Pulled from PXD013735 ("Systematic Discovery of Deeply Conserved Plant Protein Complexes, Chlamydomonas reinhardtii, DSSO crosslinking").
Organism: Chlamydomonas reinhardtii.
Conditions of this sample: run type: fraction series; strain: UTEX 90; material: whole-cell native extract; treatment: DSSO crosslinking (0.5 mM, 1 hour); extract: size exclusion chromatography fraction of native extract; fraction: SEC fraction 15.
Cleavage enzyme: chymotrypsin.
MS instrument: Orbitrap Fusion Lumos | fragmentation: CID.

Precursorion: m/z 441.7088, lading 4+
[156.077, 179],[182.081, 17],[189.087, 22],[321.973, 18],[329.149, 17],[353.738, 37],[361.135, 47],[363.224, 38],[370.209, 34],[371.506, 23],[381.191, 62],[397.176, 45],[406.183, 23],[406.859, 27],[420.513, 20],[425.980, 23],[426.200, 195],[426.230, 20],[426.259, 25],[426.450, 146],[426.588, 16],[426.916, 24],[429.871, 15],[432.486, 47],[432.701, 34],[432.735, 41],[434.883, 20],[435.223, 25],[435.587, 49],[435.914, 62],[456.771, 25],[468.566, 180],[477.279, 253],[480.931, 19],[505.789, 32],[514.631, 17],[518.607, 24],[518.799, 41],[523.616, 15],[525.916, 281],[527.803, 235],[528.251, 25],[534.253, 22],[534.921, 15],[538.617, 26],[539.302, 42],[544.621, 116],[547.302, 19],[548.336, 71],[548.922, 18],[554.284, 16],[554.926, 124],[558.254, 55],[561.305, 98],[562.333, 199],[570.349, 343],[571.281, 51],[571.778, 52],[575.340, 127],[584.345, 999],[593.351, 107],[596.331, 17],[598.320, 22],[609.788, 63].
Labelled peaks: y1 182.08, b2 189.09, y2 329.15, b4 361.14, y10 3+ 406.86, b9 2+ 426.20, y12 3+ 468.57, y14 3+ 525.92, b15 3+ 528.25, y15 3+ 554.93, y10 2+ 609.79
First choice: TSGDGKPAHKDFGHFY 0.90
Chemical formula: C80H110N22O24 | Calculated mass: 1762.8063 Da | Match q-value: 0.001 | Source protein: Beta-ureidopropionase (CHLRE_01g022650v5, A8HPY4) | Protein positions: 305-320 | Taxon: Chlamydomonas reinhardtii | Observed mass: 1762.806 Da